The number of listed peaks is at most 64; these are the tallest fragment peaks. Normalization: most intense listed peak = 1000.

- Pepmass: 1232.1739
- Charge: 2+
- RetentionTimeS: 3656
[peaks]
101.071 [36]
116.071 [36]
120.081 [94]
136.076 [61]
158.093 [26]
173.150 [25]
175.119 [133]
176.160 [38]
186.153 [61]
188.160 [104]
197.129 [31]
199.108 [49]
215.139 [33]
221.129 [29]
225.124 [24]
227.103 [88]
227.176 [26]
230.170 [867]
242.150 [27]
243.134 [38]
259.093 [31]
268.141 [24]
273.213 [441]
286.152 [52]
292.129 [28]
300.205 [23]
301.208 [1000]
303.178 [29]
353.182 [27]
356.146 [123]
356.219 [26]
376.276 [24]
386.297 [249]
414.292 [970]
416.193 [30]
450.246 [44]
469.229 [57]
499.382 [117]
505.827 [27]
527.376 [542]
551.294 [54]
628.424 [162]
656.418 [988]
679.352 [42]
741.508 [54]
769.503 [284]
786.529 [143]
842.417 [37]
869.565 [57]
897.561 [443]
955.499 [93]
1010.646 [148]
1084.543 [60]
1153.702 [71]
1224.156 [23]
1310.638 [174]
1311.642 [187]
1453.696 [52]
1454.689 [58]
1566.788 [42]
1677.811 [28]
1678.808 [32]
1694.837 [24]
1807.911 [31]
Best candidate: [TMT6plex]-ALLELQLE[Methyl]PEELYQTFQR
Chance of being right: 0.45
Close rivals: [TMT6plex]-ALLELQLE[Methyl]PEEIYQTFQR (0.45)
Interpreted peaks, assuming the first: 301.208 b1, 656.418 b4, 414.292 b2, 230.170 whole tag, 527.376 b3, 897.561 b6, 273.213 a1, 769.503 b5, 386.297 a2, 1311.642 y10 M+1, 1310.638 y10, 628.424 a4, 1010.646 b7, 175.119 y1, 356.146 internal-PEE, 499.382 a3, 120.081 imm F, 955.499 y7, 227.103 internal-PE, 1153.702 b8, 136.076 imm Y, 1084.543 y8, 1454.689 y11 M+1, 469.229 internal-PEEL, 869.565 a6, 551.294 y4, 741.508 a5, 1453.696 y11, 286.152 y2-NH3, 199.108 internal-PE-CO, 450.246 y3, 1566.788 y12, 679.352 y5, 243.134 internal-LE, 842.417 y6, 101.071 imm Q, 215.139 internal-LE-CO, 1678.808 y13-NH3 M+1, 259.093 internal-EE, 1807.911 y14, 303.178 y2, 1677.811 y13-NH3, 292.129 internal-YQ, 242.150 internal-LQ, 158.093 y1-NH3, 356.219 internal-LLE, 227.176 internal-LL, 225.124 internal-LE-H2O, 1694.837 y13

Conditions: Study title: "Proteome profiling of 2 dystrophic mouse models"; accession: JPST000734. Species sampled: Mus musculus. Sample conditions: strain: C57BL/6 background; material: tibialis anterior muscle; health: mixed: healthy and Duchenne muscular dystrophy models; time: 16 weeks of age; multiplexed genotypes: wild type, mdx, mdx52 (3 mice each); fraction: IEF fraction 33. Proteins were digested with trypsin. The measurements used Q Exactive as the mass spectrometer and HCD for fragmentation.